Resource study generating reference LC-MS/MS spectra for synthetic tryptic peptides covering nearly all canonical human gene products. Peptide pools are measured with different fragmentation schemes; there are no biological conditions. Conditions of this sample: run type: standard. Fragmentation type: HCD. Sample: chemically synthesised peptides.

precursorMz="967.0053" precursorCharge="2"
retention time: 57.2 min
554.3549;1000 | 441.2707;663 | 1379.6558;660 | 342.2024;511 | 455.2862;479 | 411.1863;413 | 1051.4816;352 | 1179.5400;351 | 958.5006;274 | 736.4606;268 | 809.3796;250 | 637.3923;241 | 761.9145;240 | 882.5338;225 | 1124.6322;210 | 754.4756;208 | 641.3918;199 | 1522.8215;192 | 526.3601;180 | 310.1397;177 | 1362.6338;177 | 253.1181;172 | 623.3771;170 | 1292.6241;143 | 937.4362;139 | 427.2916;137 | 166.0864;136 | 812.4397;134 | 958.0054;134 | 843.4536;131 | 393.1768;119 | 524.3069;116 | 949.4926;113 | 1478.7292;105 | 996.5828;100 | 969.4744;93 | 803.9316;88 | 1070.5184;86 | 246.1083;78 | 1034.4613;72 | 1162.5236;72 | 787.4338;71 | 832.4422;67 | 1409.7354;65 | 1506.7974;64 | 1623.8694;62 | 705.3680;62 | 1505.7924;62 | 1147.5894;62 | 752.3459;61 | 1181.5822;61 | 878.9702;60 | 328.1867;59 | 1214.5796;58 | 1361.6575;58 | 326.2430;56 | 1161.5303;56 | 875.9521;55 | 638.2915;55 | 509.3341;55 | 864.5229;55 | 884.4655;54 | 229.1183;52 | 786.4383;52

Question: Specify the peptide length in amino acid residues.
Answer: It contains 18 residues.

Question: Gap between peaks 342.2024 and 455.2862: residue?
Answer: The peaks are 113.0838 apart, matching leucine or isoleucine (L/I) with residue mass 113.0841.

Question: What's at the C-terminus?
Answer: Residue: phenylalanine (F).

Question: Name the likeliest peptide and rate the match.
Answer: IDLLVSLQNQGNNLTGSF
Chance of being right: 99%
Not ruled out: -

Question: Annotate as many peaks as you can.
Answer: 166.0864 = y1, 229.1183 = b2, 246.1083 = internal TGS, 253.1181 = y2, 310.1397 = y3, 326.2430 = internal LLV, 342.2024 = b3, 393.1768 = y4-H2O, 411.1863 = y4, 427.2916 = a4, 441.2707 = internal DLLV, 455.2862 = b4, 526.3601 = a5, 554.3549 = b5, 623.3771 = b6-H2O, 641.3918 = b6, 736.4606 = b7-H2O, 754.4756 = b7, 809.3796 = y8, 864.5229 = b8-H2O, 882.5338 = b8, 937.4362 = y9, 958.0054 = p-H2O++, 958.5006 = p-NH3++, 1034.4613 = y10-NH3, 1051.4816 = y10, 1124.6322 = b10, 1161.5303 = y11-H2O, 1162.5236 = y11-H2O M+1, 1179.5400 = y11, 1292.6241 = y12, 1362.6338 = y13-NH3, 1379.6558 = y13, 1409.7354 = b13, 1478.7292 = y14, 1505.7924 = b14-NH3, 1506.7974 = b14-NH3 M+1, 1522.8215 = b14, 1623.8694 = b15

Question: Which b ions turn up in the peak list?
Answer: b2, b3, b4, b5, b6, b7, b8, b10, b13, b14 and b15.